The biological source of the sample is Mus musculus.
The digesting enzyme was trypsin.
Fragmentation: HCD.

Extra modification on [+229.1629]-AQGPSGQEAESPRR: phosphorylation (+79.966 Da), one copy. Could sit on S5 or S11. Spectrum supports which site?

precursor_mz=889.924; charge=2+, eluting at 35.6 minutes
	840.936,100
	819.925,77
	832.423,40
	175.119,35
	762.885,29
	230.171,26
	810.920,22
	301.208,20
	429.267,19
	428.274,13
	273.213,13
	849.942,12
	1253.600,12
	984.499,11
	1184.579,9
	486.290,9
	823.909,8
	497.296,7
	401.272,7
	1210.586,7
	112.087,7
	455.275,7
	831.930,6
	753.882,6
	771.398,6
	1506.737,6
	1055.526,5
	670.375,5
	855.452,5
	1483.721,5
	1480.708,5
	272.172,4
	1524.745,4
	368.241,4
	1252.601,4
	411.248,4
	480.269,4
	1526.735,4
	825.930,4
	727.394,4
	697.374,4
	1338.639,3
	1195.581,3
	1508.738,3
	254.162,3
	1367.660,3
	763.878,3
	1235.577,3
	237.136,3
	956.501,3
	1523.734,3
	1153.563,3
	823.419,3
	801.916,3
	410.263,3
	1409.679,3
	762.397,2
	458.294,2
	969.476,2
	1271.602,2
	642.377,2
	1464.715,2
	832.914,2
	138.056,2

The modification sits at S11, so the peptide is [+229.1629]-AQGPSGQEAES[+79.9663]PRR. Fits S11, not S5: b8 at 984.499, b9 at 1055.526 and b10 at 1184.579.

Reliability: almost certain, 99%
Peak annotations: 175.119 is y1, 428.274 is y3, 301.208 is b1, 429.267 is b2, 486.290 is b3, 670.375 is b5, 727.394 is b6, 855.452 is b7, 984.499 is b8, 1055.526 is b9, 1184.579 is b10, 410.263 is y3-H2O, 497.296 is y4-H3PO4, 697.374 is y6-H3PO4, 1195.581 is y11-H3PO4, 1252.601 is y12-H3PO4, 1253.600 is b11-H3PO4, 753.882 is b13-H3PO4++, 273.213 is a1, 401.272 is a2, 458.294 is a3, 642.377 is a5, 956.501 is a8, 840.936 is p-H3PO4++, 254.162 is int(PR), 112.087 is immonium R-NH3, 230.171 is tag ion